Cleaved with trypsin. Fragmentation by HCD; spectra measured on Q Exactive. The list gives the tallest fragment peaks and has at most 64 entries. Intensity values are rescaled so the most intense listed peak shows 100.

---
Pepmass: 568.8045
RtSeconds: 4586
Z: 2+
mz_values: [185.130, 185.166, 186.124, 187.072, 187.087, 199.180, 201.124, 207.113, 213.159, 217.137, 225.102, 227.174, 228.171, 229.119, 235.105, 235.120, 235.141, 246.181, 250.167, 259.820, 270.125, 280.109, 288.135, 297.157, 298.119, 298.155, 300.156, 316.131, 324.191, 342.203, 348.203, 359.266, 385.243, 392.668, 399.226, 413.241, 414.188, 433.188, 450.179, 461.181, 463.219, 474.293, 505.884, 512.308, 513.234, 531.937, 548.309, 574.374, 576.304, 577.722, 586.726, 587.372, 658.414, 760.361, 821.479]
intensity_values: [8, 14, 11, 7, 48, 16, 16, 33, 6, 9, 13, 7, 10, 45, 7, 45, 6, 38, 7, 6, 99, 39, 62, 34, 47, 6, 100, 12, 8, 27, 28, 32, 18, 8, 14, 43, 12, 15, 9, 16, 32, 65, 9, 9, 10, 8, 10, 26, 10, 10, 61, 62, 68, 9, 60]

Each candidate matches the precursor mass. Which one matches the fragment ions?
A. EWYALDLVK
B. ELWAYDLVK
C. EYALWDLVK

EWYALDLVK, labeled A.

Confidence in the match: 0.99
Identified fragments: 228.171 y2-H2O, 246.181 y2, 288.135 a2, 298.119 b2-H2O, 300.156 int(ALD), 316.131 b2, 342.203 int(LDL), 359.266 y3, 413.241 int(ALDL), 461.181 b3-H2O, 463.219 int(YALD), 474.293 y4, 587.372 y5, 658.414 y6, 821.479 y7